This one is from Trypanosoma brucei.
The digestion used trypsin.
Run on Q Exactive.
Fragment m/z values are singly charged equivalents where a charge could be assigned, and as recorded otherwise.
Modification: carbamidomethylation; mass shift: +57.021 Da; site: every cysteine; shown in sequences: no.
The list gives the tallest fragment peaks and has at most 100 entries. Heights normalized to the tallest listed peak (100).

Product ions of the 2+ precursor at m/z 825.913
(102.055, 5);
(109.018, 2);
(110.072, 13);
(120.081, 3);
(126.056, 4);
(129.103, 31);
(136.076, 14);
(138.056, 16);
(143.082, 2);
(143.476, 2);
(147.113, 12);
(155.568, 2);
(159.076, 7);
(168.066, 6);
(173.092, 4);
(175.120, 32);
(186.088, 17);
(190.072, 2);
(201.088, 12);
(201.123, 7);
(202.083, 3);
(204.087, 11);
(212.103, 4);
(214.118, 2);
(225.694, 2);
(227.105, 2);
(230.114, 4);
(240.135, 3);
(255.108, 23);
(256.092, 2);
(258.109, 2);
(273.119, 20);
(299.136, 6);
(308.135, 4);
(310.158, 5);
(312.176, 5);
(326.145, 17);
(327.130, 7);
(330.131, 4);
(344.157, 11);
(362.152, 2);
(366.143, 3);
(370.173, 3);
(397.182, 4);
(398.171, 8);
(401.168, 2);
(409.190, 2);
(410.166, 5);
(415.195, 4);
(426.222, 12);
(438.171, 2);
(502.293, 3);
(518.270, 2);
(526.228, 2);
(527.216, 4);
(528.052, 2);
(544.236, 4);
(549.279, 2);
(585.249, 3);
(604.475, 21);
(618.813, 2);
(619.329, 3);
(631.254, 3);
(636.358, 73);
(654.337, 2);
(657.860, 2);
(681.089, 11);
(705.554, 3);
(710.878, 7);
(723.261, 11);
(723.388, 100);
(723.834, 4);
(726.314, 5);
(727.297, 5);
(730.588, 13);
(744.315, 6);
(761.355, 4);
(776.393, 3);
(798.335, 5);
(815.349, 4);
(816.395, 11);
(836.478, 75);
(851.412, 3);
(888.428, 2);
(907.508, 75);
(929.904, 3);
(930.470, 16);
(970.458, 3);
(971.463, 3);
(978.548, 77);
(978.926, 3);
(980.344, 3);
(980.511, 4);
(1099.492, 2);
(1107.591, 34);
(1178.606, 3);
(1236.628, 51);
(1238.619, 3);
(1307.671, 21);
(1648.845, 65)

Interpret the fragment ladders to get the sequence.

Precursor record: m/z 825.913 | charge 2+ | neutral mass 1649.811 Da.

Starting from water plus a proton (19.018), the y series reads from the C-terminus:
y1 175.120: +156.102 = R
y2 312.176: +137.056 = H
y3 426.222: +114.046 = N
y5 636.358: +210.136 = a mass that would fit L/I + P
y6 723.388: +87.030 = S
y7 836.478: +113.090 = L/I
y8 907.508: +71.030 = A
y9 978.548: +71.040 = A
y10 1107.591: +129.043 = E
y11 1236.628: +129.037 = E
y12 1307.671: +71.043 = A
MH+ minus the last y ion: 343.15 = residues left unassigned

The b-ion series, read from the N-terminus, with a start of 1.007 (one proton):
b2 186.088: +185.081 = a mass that would fit A + N, or G + Q
b3 273.119: +87.031 = S
b4 344.157: +71.038 = A
b5 415.195: +71.038 = A
b6 544.236: +129.041 = E
b8 744.315: +200.079 = a mass that would fit A + E
b9 815.349: +71.034 = A

The steps fix <185.081>SAAEEAALS<210.136>NHR, where a mass stands for residues that they leave open. L stands for leucine or isoleucine, which have the same mass.

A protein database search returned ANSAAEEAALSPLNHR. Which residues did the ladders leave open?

Gap 185.081 -> AN (185.080)
Gap 210.136 -> PL (210.137)
Whole peptide: calculated 1649.812 Da, measured 1649.811.

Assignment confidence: very strong
Peak identities: 175.120 y1 +R | 312.176 y2 +H | 426.222 y3 +N | 636.358 y5 +PL | 723.388 y6 +S | 836.478 y7 +L | 907.508 y8 +A | 978.548 y9 +A | 1107.591 y10 +E | 1236.628 y11 +E | 618.813 y11++ | 1307.671 y12 +A | 654.337 y12++ | 186.088 b2 +AN | 273.119 b3 +S | 344.157 b4 +A | 415.195 b5 +A | 544.236 b6 +E | 744.315 b8 +EA | 815.349 b9 +A | 409.190 y3-NH3 | 619.329 y5-NH3 | 255.108 b3-H2O | 256.092 b3-NH3 | 326.145 b4-H2O | 327.130 b4-NH3 | 397.182 b5-H2O | 398.171 b5-NH3 | 526.228 b6-H2O | 527.216 b6-NH3 | 726.314 b8-H2O | 727.297 b8-NH3 | 798.335 b9-NH3 | 143.082 int(AA) | 159.076 int(SA) | 173.092 int(AE-CO) | 201.088 int(AE) | 201.123 int(LS) | 202.083 int(NS) | 212.103 int(SAA-H2O) | 230.114 int(SAA) | 330.131 int(AEE) | 401.168 int(AAEE) | 102.055 immonium E | 110.072 immonium H